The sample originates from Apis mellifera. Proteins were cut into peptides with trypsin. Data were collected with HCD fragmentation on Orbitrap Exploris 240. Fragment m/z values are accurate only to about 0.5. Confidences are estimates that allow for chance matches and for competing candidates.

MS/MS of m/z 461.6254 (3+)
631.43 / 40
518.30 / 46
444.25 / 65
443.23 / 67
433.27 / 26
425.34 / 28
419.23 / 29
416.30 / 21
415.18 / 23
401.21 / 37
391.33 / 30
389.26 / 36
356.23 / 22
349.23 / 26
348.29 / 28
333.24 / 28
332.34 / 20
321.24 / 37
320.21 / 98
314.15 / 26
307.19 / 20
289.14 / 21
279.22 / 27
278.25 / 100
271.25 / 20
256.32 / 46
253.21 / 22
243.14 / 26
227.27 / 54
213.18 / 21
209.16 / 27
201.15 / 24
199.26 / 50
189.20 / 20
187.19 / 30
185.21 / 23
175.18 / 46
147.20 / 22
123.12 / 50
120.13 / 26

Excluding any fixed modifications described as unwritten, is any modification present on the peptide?
No, nothing to report.

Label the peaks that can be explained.
175.18 y1
389.26 y3
518.30 y4
631.43 y5
401.21 y7(2+)
227.27 b2
433.27 b8(2+)
271.25 y2-NH3
209.16 b2-H2O
199.26 a2

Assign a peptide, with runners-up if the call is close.
IILLEAVLETIR (0.99)